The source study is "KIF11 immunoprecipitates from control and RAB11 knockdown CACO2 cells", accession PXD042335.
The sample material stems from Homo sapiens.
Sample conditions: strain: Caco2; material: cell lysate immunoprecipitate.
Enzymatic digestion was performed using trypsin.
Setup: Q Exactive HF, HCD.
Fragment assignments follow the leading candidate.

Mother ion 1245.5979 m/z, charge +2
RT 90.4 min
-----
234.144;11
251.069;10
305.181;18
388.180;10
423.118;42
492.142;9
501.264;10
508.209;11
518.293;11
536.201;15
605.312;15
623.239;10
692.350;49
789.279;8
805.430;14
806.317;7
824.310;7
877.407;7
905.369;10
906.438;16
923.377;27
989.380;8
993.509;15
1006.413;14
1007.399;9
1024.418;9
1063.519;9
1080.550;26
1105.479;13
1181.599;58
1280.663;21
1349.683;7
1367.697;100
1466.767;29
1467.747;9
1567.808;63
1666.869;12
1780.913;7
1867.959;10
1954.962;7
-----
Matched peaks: 234.144 is y2 | 251.069 is b2 | 305.181 is y3 | 388.180 is int(SSNV) | 423.118 is b4 | 501.264 is y5-NH3 | 508.209 is a5 | 518.293 is y5 | 536.201 is b5 | 623.239 is b6 | 692.350 is y7 | 805.430 is y8 | 824.310 is b8 | 905.369 is b9-H2O | 923.377 is b9 | 993.509 is y10 | 1006.413 is b10-H2O | 1007.399 is b10-NH3 | 1024.418 is b10 | 1063.519 is y11-NH3 | 1080.550 is y11 | 1105.479 is b11-H2O | 1181.599 is y12 | 1280.663 is y13 | 1349.683 is y14-H2O | 1367.697 is y14 | 1466.767 is y15 | 1567.808 is y16 | 1666.869 is y17 | 1780.913 is y18 | 1867.959 is y19 | 1954.962 is y20
Proposed sequence: M(+31.99)SGDLSSNVTVSVTSSTISSNVASK (prob. 90%)
Modified residues: dioxidation on M1; Precursor mass error: +0.4 ppm; Bonds covered: 18 of 24; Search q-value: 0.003; Protein: Keratin, type II cytoskeletal 2 epidermal (KRT2, P35908); Protein's organism: Homo sapiens; Measured neutral mass: 2489.181 Da; Stretches of unproven order: M1-S2, G3-D4, S16-T17, N21-V22, S24-K25